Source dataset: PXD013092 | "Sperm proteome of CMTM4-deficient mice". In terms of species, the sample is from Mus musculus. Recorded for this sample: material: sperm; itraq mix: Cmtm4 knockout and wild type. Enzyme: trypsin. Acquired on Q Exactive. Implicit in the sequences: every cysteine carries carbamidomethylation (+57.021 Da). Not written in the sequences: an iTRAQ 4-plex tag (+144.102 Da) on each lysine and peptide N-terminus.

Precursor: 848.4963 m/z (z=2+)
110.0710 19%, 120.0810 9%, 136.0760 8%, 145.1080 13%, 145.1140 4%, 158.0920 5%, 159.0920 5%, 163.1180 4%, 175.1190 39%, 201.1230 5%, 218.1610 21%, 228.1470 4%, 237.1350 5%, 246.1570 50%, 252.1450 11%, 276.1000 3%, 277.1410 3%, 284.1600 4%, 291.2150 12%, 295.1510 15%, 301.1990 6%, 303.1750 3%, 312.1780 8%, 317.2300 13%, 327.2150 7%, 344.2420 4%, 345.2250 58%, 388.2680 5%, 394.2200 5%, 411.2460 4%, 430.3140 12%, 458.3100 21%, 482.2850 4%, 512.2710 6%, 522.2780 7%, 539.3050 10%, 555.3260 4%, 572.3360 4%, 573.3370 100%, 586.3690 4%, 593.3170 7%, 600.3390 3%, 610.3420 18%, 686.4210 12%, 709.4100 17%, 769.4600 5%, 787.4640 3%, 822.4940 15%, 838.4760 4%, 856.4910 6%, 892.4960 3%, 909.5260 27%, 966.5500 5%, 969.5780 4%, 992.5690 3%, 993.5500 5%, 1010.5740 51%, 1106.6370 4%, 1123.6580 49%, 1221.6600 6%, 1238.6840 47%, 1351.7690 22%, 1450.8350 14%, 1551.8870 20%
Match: TVIDITSLVAGAVHR
Confidence: very high, 99%
Elemental formula: C72[13C]3H130N21[15N]O22; Calculated monoisotopic mass: 1694.9801 Da; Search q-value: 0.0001; Source protein: Epididymal-specific lipocalin-5 (Lcn5, A2AJB7); Residues: 127-141; Protein's organism: Mus musculus; Measured neutral mass: 1694.978 Da; Peptide ends: one end was not made by the enzyme; Order not fixed by the main ion series: none
Fragment annotation: 573.34 = b4 | 345.23 = b2 | 1010.57 = y10 | 246.16 = b1 | 1123.66 = y11 | 1238.68 = y12 | 175.12 = y1 | 909.53 = y9 | 1351.77 = y13 | 458.31 = b3 | 218.16 = a1 | 110.07 = immonium H | 610.34 = y6 | 709.41 = y7 | 295.15 = y2-NH3 | 822.49 = y8 | 1450.84 = y14 | 145.11 = whole tag | 317.23 = a2 | 430.31 = a3 | 686.42 = b5 | 539.31 = y5 | 312.18 = y2 | 522.28 = y5-NH3 | 327.22 = b2-H2O | 593.32 = y6-NH3 | 1221.66 = y12-NH3 | 856.49 = b7-H2O | 394.22 = y3-NH3 | 993.55 = y10-NH3 | 158.09 = y1-NH3 | 769.46 = b6-H2O | 201.12 = int SL | 237.14 = int VH | 555.33 = b4-H2O | 969.58 = b8-H2O | 1106.64 = y11-NH3 | 411.25 = y3 | 482.29 = y4 | 992.57 = y10-H2O | 787.46 = b6 | 892.50 = y9-NH3